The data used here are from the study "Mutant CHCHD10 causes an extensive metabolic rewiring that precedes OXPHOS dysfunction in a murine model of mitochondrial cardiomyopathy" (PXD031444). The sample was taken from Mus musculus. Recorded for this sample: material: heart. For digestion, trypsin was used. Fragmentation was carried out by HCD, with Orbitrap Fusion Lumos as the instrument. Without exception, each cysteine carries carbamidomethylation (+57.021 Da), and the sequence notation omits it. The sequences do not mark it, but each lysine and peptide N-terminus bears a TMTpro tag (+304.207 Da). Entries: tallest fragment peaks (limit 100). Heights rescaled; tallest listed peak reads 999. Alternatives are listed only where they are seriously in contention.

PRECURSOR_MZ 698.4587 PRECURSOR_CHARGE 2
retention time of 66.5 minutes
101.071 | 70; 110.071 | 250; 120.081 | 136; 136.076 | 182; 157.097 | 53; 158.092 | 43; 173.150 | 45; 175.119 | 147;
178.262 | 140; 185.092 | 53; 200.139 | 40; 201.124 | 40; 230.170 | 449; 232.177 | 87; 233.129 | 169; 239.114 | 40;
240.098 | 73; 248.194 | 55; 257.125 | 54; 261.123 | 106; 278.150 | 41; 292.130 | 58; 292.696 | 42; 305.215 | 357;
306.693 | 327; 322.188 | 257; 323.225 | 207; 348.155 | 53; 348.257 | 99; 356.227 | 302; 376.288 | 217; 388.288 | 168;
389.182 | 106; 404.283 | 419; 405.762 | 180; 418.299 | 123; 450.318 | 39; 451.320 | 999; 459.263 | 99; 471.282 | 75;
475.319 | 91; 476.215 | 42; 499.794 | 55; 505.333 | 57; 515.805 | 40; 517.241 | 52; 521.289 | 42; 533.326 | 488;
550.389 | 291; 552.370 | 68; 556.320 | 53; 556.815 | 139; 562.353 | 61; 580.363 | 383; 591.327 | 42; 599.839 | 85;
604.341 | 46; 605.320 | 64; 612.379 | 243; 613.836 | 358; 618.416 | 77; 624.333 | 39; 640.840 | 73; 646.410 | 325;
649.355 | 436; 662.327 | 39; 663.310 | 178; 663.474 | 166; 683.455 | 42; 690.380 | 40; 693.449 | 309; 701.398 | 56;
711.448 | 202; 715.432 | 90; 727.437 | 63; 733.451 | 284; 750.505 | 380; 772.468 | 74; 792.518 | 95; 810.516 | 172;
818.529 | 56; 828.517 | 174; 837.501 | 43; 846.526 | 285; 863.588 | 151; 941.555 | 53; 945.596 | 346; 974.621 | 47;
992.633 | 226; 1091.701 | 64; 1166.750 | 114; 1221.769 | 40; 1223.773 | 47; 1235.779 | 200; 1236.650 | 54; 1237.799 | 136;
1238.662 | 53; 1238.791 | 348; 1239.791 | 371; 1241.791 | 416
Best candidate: VEISLVK
Estimated probability: 99%
Mods: only the fixed ones
Theoretical neutral mass: 1394.8994 Da
Precursor error: +2.5 ppm
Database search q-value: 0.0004
Protein: Integrin beta-1-binding protein 2 (Itgb1bp2, Q9R000)
Residues: 289-295
Species: Mus musculus
Observed mass: 1394.903 Da
Identified fragments: [(305.215, "intact tag"), (376.288, "a1"), (404.283, "b1"), (451.320, "y1"), (505.333, "a2"), (533.326, "b2"), (550.389, "y2"), (618.416, "a3"), (646.410, "b3"), (663.474, "y3"), (715.432, "b4-H2O"), (750.505, "y4"), (818.529, "a5"), (828.517, "b5-H2O"), (846.526, "b5"), (863.588, "y5"), (945.596, "b6"), (974.621, "y6-H2O"), (992.633, "y6")]